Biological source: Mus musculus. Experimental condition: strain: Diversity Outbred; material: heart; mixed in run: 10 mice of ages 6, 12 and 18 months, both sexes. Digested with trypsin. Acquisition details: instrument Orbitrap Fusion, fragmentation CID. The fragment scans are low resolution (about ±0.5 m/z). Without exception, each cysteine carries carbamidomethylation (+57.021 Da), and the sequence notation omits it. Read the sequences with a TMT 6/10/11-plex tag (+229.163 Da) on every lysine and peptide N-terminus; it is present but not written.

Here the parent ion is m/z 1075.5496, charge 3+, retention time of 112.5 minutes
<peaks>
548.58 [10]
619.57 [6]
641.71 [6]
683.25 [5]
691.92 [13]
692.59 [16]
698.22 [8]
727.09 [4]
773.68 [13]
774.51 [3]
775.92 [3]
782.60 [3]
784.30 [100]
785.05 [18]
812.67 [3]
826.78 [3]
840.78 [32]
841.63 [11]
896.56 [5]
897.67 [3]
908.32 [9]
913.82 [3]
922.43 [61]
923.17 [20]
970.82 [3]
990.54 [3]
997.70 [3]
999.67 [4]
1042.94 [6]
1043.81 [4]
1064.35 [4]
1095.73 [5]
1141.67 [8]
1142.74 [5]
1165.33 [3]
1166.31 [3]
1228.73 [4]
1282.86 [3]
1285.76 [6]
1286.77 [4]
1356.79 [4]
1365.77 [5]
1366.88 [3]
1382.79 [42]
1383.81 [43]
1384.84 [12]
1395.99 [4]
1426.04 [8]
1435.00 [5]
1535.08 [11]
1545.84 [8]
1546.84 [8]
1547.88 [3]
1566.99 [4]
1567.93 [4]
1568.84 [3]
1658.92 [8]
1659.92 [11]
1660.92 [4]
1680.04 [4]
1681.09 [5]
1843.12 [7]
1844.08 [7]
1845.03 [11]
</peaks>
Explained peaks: 619.57 = y3+ +NEK | 782.60 = y4+ +Y | 896.56 = y5+ +N | 997.70 = y6+ +T | 1141.67 = y8+ +GS | 1228.73 = y9+ +S | 1285.76 = y10+ +G | 1382.79 = y11+ +P | 691.92 = y11++ | 1545.84 = y12+ +Y | 773.68 = y12++ | 1658.92 = y13+ +I | 1095.73 = b8+ | 548.58 = b8++ | 698.22 = b10++ +WI | 1566.99 = b12+ +GD | 784.30 = b12++ | 1680.04 = b13+ +I | 840.78 = b13++ | 1843.12 = b14+ +Y | 922.43 = b14++ | 970.82 = b15++ +P | 1165.33 = b20++ | 1365.77 = y11-NH3+ | 897.67 = y5+ isotope | 1142.74 = y8+ isotope | 1286.77 = y10+ isotope | 1383.81 = y11+ isotope | 1546.84 = y12+ isotope | 1567.93 = b12+ isotope | 1681.09 = b13+ isotope | 1844.08 = b14+ isotope
First choice: QRPGQGLEWIGDIYPGSGSTNYNEK
Probability correct: 0.98
Molecular formula: C137[13C]8H220N36[15N]2O45 | Monoisotopic mass: 3223.6304 Da | Cleavages seen: 12 of 24 | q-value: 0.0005 | Precursor neutral mass: 3223.627 Da | Stretches of unproven order: Q1-E8, W9-I10, G11-D12, G18-S19, N23-K25